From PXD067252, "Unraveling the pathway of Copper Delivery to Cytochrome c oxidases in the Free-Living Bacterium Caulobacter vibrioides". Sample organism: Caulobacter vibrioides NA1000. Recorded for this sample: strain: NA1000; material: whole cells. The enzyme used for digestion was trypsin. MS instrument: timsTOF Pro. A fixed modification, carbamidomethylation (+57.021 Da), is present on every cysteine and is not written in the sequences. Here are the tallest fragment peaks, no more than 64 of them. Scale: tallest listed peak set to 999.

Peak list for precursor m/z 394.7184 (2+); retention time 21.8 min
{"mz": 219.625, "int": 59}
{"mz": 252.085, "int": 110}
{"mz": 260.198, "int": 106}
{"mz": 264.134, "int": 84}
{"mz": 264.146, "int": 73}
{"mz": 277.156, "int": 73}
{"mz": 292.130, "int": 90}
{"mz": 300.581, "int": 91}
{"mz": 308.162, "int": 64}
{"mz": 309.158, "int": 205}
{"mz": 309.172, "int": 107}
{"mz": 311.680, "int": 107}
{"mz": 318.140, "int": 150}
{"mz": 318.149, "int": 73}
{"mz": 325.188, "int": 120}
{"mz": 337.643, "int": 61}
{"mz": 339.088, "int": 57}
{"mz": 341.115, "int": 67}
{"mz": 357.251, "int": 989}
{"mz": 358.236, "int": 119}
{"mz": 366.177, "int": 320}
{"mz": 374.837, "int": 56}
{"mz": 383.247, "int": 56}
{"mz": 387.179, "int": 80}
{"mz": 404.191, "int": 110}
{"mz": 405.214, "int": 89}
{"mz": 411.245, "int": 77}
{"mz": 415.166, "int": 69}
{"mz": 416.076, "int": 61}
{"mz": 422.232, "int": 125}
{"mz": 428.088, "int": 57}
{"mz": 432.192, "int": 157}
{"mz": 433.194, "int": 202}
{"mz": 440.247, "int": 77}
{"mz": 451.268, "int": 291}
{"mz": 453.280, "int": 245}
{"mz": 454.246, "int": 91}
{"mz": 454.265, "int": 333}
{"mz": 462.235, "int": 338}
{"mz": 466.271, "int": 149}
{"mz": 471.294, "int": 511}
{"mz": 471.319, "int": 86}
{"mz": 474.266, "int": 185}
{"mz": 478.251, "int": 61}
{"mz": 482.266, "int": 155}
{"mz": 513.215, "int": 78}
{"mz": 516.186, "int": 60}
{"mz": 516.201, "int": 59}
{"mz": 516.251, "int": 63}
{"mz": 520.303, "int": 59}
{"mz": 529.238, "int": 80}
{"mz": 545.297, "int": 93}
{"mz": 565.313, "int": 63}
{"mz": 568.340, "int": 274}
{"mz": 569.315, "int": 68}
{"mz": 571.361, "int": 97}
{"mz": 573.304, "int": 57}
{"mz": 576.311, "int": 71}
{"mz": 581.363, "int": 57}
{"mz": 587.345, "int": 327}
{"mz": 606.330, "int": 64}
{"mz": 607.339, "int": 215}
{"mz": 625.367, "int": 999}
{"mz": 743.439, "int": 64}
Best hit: YGPNPLK - 99%
Mods: none
Molecular formula: C37H57N9O10
Share of listed intensity explained: 48%
Protein: Conserved hypothetical membrane protein (CCNA_02260, A0A0H3C9Y9)
Order not shown by the fragments: L6-K7
Explained peaks:
260.198 y2
357.251 y3
471.294 y4
568.340 y5
625.367 y6
318.149 b3
432.192 b4
529.238 b5
453.280 y4-H2O
454.265 y4-NH3
415.166 b4-NH3
404.191 a4
309.158 int(PNP)
325.188 int(NPL)
366.177 int(GPNP)